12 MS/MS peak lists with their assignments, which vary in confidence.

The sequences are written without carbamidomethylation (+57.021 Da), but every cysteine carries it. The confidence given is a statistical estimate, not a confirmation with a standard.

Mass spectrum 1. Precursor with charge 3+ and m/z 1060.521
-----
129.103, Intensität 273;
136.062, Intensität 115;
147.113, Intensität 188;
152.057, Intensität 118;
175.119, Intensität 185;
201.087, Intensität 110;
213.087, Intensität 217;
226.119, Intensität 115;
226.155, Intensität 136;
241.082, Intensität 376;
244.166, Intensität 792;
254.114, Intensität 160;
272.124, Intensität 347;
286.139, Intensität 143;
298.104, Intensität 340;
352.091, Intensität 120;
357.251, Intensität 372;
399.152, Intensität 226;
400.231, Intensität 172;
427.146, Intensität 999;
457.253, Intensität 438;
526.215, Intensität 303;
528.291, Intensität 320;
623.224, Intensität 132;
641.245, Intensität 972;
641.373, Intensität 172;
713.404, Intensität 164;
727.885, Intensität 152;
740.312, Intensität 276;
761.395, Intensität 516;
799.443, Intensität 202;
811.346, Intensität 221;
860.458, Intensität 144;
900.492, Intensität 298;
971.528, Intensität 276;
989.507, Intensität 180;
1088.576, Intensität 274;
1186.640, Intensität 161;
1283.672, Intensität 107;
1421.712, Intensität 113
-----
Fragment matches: y1 175.119, y4 400.231, y5 457.253, y6 528.291, y7 641.373, y9 799.443, y10 900.492, y11 971.528, y14 1283.672, AGP internal 226.119, SS(ph)P internal 352.091
Matches: {"KAIQNGTPLS(ph)PTLAGISS(ph)PSQATSALAGPGAR": "uncertain, 40%", "KAIQNGTPLS(ph)PTLAGIS(ph)SPSQATSALAGPGAR": "outside chance, 15%", "KAIQNGTPLS(ph)PT(ph)LAGISSPSQATSALAGPGAR": "outside chance, 5%", "KAIQNGT(ph)PLS(ph)PTLAGISSPSQATSALAGPGAR": "outside chance, 5%"}

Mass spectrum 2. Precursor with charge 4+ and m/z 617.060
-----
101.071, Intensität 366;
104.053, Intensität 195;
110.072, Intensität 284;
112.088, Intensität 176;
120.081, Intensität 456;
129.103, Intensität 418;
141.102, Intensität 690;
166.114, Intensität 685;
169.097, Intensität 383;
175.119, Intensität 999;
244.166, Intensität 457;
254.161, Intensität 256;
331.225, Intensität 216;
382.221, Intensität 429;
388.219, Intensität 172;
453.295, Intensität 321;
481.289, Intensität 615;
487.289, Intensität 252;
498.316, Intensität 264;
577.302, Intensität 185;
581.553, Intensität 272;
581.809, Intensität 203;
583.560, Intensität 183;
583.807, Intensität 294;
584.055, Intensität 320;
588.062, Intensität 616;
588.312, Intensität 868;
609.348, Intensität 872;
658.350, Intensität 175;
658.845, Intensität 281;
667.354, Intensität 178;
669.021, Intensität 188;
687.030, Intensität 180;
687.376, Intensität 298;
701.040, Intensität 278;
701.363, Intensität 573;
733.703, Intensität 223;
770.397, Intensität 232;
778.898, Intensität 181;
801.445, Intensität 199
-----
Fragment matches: y1 175.119, y2^2 166.114, y11^2 667.354, b2 254.161, b3 382.221, b4 481.289, b5 609.348, y11-H2O^2 658.350, y11-NH3^2 658.845, b7-H3PO4^2 388.219, a4 453.295, imm. Q 101.071, imm. R-NH3 112.088
Matches: {"RPQVQPS(ph)TSAPTRPSSYVDRR": "outside chance, 30%", "RPQVQPSTS(ph)APTRPSSYVDRR": "outside chance, 20%", "RPQVQPST(ph)SAPTRPSSYVDRR": "outside chance, 15%", "RPQVQPSTSAPTRPSS(ph)YVDRR": "outside chance, 10%"}

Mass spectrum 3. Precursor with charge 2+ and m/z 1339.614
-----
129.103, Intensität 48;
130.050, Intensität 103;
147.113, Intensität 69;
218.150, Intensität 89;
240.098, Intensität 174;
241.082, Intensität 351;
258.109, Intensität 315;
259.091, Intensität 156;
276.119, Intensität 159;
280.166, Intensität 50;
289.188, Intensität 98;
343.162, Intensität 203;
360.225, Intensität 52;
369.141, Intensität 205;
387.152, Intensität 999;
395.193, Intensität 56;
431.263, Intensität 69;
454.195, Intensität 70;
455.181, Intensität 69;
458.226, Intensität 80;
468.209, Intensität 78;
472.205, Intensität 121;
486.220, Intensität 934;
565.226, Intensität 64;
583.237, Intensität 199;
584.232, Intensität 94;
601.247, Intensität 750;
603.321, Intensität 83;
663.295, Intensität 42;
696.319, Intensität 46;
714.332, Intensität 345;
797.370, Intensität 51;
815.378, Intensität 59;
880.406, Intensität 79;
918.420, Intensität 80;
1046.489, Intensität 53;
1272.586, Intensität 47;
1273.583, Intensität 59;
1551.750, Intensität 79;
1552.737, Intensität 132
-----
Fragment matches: y1 147.113, y2 218.150, y3 289.188, y4 360.225, y5 431.263, y12 1046.489, y14 1272.586, b1 130.050, b2 259.091, b3 387.152, b4 486.220, b5 601.247, b6 714.332, b7 815.378, y1-H2O 129.103, y17-H3PO4 1551.750, b2-H2O 241.082, b3-H2O 369.141, b4-H2O 468.209, b5-H2O 583.237, b6-H2O 696.319, b7-H2O 797.370, a4 458.226, EQ-H2O internal 240.098, EQ internal 258.109, QVD internal 343.162, EQVD internal 472.205, y14 isotope 1273.583
Matches: {"(ac)-SEQVDLTTIPIS(ph)PEGGNTNGDAAAAK": "probable, 85%", "(ac)-SEQVDLTT(ph)IPISPEGGNTNGDAAAAK": "outside chance, 10%"}

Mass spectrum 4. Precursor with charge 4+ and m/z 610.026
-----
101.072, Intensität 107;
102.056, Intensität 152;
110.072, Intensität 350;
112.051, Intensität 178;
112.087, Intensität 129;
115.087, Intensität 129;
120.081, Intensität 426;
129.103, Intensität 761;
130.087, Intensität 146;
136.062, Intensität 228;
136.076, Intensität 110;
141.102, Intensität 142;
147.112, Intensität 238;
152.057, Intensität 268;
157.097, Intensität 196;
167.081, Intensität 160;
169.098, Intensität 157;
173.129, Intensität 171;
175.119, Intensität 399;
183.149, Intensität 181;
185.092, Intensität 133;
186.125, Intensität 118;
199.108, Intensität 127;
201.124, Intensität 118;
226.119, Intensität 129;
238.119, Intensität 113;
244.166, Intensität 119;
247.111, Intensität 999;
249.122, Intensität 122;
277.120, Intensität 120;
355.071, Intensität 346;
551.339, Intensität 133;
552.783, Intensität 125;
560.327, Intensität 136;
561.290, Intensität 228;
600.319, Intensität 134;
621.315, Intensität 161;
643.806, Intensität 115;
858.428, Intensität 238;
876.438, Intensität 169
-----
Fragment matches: y1 147.112, y2 244.166, y13^2 643.806, b2 157.097, y1-NH3 130.087, b3-H2O 226.119, a2 129.103, imm. E 102.056, imm. R-NH3 112.087
Matches: {"VGSSEEGS(ph)PLKPSGAATDDRDGPK": "uncertain, 40%", "VGS(ph)SEEGSPLKPSGAATDDRDGPK": "outside chance, 10%", "VGSS(ph)EEGSPLKPSGAATDDRDGPK": "outside chance, 5%"}

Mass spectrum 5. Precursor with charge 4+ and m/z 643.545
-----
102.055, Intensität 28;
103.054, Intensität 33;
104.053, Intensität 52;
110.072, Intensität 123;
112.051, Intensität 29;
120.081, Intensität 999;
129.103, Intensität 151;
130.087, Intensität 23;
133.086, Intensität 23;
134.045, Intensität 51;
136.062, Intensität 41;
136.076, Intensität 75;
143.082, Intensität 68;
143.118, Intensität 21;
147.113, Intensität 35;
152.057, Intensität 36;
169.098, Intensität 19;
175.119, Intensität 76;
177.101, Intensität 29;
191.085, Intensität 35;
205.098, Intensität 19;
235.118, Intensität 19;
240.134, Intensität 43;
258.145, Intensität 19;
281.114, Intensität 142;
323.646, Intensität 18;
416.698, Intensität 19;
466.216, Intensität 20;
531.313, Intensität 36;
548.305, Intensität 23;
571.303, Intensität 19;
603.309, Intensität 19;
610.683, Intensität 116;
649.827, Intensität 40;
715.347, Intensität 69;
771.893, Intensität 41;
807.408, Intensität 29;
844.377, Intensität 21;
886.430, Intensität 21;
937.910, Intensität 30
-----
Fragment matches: y1 175.119, y5 571.303, y8 886.430, y12^2 649.827, y13^2 715.347, y14^2 771.893, y15^2 807.408, b9-H3PO4^2 466.216, imm. M 104.053, imm. H 110.072
Matches: {"S(ph)MSGLHQHALMAANRPMSPMPAR": "uncertain, 55%", "SMS(ph)GLHQHALMAANRPMSPMPAR": "outside chance, 35%"}

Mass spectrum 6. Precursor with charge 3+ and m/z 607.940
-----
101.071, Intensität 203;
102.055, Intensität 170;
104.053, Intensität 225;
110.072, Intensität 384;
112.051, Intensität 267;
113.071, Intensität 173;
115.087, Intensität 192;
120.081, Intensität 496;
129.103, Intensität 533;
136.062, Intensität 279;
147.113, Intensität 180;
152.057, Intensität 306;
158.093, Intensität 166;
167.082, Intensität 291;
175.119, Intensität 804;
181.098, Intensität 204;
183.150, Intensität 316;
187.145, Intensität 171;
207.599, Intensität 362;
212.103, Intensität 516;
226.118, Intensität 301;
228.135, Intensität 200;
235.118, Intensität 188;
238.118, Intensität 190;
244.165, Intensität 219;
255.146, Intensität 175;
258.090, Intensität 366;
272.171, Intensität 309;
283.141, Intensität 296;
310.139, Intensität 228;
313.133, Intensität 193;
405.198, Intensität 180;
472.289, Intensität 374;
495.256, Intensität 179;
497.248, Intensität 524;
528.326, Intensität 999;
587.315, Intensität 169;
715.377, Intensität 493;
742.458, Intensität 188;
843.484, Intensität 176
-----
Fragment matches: y1 175.119, y2 272.171, y4 472.289, y5 587.315, y7 715.377, y1-NH3 158.093, y2-NH3 255.146, y4-NH3^2 228.135, b3-H3PO4 258.090, PNA internal 283.141, imm. Q 101.071, imm. M 104.053
Matches: {"GMS(ph)MPIPNAQGADVTPR": "probable, 90%"}

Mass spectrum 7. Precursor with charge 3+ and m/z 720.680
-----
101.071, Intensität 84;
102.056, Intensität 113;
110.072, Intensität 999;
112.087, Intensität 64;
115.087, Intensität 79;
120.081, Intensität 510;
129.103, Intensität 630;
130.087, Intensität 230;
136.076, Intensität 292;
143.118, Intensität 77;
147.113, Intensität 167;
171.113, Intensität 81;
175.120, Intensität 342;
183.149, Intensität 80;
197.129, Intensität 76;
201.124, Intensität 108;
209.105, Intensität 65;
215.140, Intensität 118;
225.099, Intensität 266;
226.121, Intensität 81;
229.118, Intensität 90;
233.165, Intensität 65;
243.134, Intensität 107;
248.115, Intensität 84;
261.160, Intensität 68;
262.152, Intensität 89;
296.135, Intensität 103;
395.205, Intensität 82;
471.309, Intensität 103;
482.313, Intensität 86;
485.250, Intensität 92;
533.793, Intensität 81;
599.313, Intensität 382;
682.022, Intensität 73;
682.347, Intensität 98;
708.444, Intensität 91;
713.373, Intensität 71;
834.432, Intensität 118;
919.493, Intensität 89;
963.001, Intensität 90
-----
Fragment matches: y1 175.120, y2 262.152, b2 225.099, b3 296.135, b4 395.205, y5-H3PO4 485.250, y10-H3PO4^2 533.793, y11-H3PO4^2 599.313, y13-H3PO4^2 713.373, y15-H3PO4^2 834.432, y17-H3PO4^2 919.493, y18-H3PO4^2 963.001, AV-CO internal 143.118, AV internal 171.113, LS internal 201.124, LE-CO internal 215.140, PQ internal 226.121, ID internal 229.118, LE internal 243.134, imm. Q 101.071, imm. E 102.056, imm. H 110.072, imm. R-NH3 112.087
Matches: {"HSAVLEIDMPQLSRPGS(ph)SR": "favoured, 65%", "HSAVLEIDMPQLS(ph)RPGSSR": "outside chance, 20%", "HSAVLEIDMPQLSRPGSS(ph)R": "outside chance, 10%"}

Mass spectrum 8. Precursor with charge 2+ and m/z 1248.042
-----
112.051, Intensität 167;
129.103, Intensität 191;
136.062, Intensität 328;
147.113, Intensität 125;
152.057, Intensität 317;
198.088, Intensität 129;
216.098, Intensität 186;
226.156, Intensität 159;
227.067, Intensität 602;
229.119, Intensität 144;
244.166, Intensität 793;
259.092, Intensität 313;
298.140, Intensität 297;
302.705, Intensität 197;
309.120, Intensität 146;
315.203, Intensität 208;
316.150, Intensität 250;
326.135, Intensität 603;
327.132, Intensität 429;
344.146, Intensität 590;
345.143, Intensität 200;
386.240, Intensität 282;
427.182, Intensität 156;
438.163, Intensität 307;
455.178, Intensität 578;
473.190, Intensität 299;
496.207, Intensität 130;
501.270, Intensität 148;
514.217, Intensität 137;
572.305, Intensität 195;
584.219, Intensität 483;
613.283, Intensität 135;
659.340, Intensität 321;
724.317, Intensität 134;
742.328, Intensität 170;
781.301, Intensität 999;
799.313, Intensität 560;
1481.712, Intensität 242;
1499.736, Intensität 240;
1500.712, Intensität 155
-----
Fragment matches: y1 147.113, y2 244.166, y3 315.203, y4 386.240, y5 501.270, y6 572.305, y7 659.340, y15 1499.736, y1-H2O 129.103, y2-H2O 226.156, y15-H2O 1481.712, b2-H3PO4 227.067, b3-H3PO4 326.135, b4-H3PO4 455.178, b5-H3PO4 584.219, b7-H3PO4 799.313, NT-H2O internal 198.088, NT internal 216.098, VE internal 229.119, EE internal 259.092, EVS-H2O internal 298.140, EVS internal 316.150, ENT-H2O internal 327.132, DVE internal 344.146, ENT internal 345.143, DVEE internal 473.190, PASEE internal 514.217, PASEEV internal 613.283
Matches: {"(ac)-S(ph)DVEENTVPASEEVEVSADAAPK": "uncertain, 60%", "(ac)-SDVEENT(ph)VPASEEVEVSADAAPK": "outside chance, 35%"}

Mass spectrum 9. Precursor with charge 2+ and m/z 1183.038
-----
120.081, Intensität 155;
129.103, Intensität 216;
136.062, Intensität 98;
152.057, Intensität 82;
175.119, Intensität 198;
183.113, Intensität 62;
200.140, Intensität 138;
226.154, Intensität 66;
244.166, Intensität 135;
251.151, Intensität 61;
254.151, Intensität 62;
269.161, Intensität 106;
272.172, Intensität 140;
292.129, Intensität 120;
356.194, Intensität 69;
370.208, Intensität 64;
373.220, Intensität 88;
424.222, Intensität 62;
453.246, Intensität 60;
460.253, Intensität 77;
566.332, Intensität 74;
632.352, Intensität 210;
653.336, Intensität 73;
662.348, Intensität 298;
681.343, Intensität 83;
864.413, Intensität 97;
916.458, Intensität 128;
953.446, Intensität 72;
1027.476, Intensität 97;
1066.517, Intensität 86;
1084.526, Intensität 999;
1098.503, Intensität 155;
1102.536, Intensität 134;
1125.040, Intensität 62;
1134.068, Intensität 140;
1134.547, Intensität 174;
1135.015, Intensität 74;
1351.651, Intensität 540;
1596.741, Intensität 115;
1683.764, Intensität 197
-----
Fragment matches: y1 175.119, y3 373.220, y4 460.253, y6 662.348, y8 864.413, y9 1027.476, y10 1098.503, y13 1351.651, y16 1596.741, y17 1683.764, b2 200.140, y3-NH3 356.194, b2-NH3 183.113, b3-H3PO4 269.161, b4-H3PO4 370.208, b10-H3PO4 916.458, PGV internal 254.151
Matches: {"KAS(ph)TTISGGMPGVAYSDTTSPTR": "uncertain, 60%", "KAST(ph)TISGGMPGVAYSDTTSPTR": "outside chance, 20%", "KASTT(ph)ISGGMPGVAYSDTTSPTR": "outside chance, 15%"}

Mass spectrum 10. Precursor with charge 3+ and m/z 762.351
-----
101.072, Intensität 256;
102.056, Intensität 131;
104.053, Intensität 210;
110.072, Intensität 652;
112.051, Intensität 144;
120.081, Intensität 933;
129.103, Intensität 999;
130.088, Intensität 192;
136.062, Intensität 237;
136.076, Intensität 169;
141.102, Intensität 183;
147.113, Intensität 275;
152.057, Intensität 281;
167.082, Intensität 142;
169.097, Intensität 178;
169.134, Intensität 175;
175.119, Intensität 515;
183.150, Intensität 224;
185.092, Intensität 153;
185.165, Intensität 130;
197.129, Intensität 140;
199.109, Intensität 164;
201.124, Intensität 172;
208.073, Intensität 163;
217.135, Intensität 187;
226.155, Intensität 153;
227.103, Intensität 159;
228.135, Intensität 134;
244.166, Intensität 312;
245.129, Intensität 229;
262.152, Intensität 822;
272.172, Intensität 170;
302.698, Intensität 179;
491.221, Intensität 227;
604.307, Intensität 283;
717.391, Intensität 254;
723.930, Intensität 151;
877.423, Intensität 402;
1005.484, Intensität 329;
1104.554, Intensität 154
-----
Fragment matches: y1 175.119, y2 262.152, y4 491.221, y5 604.307, y6 717.391, y7 877.423, y8 1005.484, y9 1104.554, y2-NH3 245.129, imm. Q 101.072, imm. M 104.053
Matches: {"IQRS(ph)PSMDSVVQCLLNDSR": "uncertain, 55%", "IQRSPSMDS(ph)VVQCLLNDSR": "outside chance, 20%", "IQRSPS(ph)MDSVVQCLLNDSR": "outside chance, 15%"}

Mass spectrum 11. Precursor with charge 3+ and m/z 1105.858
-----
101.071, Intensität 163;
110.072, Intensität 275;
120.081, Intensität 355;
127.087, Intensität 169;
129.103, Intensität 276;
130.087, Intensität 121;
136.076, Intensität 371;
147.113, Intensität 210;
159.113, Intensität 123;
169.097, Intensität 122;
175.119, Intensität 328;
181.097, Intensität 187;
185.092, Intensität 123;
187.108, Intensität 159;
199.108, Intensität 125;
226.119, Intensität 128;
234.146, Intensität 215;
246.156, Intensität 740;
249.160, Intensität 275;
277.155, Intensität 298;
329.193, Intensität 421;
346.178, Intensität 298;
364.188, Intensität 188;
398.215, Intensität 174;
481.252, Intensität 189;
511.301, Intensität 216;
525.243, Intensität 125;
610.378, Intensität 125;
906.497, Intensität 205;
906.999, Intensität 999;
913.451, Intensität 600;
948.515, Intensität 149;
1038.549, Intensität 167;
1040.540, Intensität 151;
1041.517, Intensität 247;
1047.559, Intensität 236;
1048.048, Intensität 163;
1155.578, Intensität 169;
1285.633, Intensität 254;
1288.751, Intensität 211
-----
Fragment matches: y1 175.119, y2 246.156, y3^2 181.097, y8 913.451, y9 1041.517, b2 277.155, b3 364.188, y21-H3PO4^2 1155.578, y23-H3PO4^2 1285.633, b3-H2O 346.178, a2 249.160, SV-CO internal 159.113, PA internal 169.097, SV internal 187.108, QP internal 226.119, imm. Q 101.071, imm. H 110.072, imm. Y 136.076
Matches: {"IYSVGQPYPPRLS(ph)PDTSAHQQPAQQQDAR": "uncertain, 60%", "IYSVGQPYPPRLSPDTS(ph)AHQQPAQQQDAR": "outside chance, 20%", "IYSVGQPYPPRLSPDT(ph)SAHQQPAQQQDAR": "outside chance, 10%"}

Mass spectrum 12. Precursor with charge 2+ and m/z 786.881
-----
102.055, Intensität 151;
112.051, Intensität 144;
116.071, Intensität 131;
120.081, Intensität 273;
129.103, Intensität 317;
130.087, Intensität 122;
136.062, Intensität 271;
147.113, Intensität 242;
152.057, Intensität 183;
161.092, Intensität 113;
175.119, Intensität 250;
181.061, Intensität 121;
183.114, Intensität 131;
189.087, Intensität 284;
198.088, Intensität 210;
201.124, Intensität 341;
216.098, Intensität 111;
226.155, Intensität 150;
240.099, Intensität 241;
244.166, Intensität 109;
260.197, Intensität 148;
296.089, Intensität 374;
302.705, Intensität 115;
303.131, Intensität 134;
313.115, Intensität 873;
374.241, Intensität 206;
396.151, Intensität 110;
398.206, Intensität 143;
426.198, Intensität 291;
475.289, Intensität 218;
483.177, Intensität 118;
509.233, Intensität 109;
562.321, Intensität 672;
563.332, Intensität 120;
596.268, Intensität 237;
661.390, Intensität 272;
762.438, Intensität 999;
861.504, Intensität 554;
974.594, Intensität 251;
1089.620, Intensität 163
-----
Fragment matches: y1 147.113, y2 260.197, y3 374.241, y4 475.289, y5 562.321, y6 661.390, y7 762.438, y8 861.504, y9 974.594, y10 1089.620, b2 189.087, y1-H2O 129.103, y1-NH3 130.087, a2 161.092, VT-H2O internal 183.114, TN-H2O internal 198.088, VT internal 201.124, TN internal 216.098, STN internal 303.131
Matches: {"STS(ph)QDLVTVSTNLK": "probable, 90%", "ST(ph)SQDLVTVSTNLK": "outside chance, 5%"}

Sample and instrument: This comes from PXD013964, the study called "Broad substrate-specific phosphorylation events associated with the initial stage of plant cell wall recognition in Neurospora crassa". The sample material stems from Neurospora crassa. Proteins were cut into peptides with trypsin. The experiment used Q Exactive as its mass spectrometer.